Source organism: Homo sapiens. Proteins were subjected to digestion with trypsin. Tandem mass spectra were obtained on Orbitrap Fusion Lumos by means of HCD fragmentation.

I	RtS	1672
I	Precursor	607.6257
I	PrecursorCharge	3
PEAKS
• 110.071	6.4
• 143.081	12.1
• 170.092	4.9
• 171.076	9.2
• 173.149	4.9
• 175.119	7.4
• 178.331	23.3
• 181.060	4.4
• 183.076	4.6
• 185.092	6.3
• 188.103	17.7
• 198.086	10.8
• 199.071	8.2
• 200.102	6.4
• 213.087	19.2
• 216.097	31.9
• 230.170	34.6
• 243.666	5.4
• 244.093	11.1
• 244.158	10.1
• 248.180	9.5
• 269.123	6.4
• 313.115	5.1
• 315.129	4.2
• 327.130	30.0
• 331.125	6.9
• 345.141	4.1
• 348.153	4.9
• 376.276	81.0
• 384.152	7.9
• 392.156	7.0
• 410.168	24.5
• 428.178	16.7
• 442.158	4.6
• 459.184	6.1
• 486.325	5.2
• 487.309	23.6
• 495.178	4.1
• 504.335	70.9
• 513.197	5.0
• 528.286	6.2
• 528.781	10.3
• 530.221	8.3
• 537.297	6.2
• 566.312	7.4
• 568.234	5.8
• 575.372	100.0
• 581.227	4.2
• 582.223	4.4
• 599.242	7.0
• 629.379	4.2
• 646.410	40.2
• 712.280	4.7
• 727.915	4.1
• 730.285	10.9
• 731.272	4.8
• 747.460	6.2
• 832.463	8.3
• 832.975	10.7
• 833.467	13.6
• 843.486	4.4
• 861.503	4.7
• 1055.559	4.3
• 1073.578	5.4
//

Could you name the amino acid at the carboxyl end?
Lysine, written K.

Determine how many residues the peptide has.
15 amino acid residues.

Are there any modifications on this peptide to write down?
Yes. To be listed: a TMT 6/10/11-plex tag on K15.

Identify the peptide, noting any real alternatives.
NTDQASMPDNTAAQK(tmt) (99%)

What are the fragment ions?
376.276 = y1; 504.335 = y2; 575.372 = y3; 646.410 = y4; 747.460 = y5; 861.503 = y6; 1073.578 = y8; 537.297 = y8++; 216.097 = b2; 331.125 = b3; 459.184 = b4; 530.221 = b5; 486.325 = y2-H2O; 487.309 = y2-NH3; 244.158 = y2-NH3++; 629.379 = y4-NH3; 843.486 = y6-H2O; 528.286 = y8-H2O++; 528.781 = y8-NH3++; 198.086 = b2-H2O; 199.071 = b2-NH3; 313.115 = b3-H2O; 442.158 = b4-NH3; 513.197 = b5-NH3; 599.242 = b6-H2O; 730.285 = b7-H2O; 731.272 = b7-NH3; 188.103 = a2; 143.081 = int AA; 185.092 = int PD-CO; 200.102 = int QA; 213.087 = int PD; 244.093 = int DQ; 315.129 = int DQA; 327.130 = int PDN; 345.141 = int TDQ; 428.178 = int PDNT; 230.170 = whole tag

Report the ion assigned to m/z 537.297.
The signal at m/z 537.297 is annotated y8++: the last 8 residues (PDNTAAQK), charge 2+.

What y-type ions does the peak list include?
y1, y2, y3, y4, y5, y6 and y8.